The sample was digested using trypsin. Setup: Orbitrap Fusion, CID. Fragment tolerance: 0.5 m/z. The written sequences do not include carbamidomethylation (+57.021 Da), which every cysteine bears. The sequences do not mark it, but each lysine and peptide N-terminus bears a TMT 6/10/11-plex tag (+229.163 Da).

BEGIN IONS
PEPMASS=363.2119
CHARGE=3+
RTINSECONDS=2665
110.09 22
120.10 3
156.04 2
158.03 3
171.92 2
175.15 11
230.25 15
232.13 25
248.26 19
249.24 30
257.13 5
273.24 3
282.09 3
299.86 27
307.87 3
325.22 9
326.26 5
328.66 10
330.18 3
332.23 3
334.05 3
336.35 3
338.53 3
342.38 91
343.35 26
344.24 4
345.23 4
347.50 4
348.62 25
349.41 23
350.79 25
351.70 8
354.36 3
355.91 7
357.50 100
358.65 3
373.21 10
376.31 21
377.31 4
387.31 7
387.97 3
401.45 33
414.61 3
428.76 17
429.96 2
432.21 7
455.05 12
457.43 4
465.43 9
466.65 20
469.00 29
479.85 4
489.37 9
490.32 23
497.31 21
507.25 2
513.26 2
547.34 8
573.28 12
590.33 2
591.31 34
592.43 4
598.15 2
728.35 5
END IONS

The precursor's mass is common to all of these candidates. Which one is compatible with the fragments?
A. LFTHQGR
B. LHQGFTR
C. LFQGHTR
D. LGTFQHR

Answer: A
Matches among the b and y ions: 13 for A, 5 for B, 7 for C and 5 for D.

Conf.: 99%
Annotated peaks: immonium H 110.09, immonium F 120.10, y1 175.15, y2 232.13, y4++ or y6+++ 249.24, y5++ 299.86, p-H2O+++ 357.50, y6++ 373.21, b5++ 428.76, b6++ 457.43, b2 490.32, y4 497.31, b3-H2O 573.28, b3 591.31, b3 isotope 592.43